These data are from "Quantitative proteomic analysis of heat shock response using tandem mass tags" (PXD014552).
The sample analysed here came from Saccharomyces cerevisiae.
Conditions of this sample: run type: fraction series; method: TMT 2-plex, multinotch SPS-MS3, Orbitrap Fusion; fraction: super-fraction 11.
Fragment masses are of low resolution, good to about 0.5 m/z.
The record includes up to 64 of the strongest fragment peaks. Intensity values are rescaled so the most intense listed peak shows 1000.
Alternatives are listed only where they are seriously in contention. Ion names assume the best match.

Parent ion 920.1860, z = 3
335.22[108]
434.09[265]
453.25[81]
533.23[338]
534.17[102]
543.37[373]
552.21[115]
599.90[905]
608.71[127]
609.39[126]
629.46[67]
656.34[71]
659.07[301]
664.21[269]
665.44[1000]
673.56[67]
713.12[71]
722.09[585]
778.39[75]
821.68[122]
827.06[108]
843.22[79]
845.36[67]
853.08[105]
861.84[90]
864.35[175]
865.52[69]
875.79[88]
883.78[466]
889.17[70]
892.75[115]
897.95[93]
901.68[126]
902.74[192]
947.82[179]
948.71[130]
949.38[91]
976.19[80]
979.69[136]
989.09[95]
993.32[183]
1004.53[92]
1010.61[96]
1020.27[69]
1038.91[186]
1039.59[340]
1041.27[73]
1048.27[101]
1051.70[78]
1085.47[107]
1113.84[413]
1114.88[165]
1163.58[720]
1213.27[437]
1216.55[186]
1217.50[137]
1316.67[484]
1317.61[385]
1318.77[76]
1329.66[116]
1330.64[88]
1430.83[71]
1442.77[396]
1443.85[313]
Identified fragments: -
Hits: none found
Observed mass: 2757.536 Da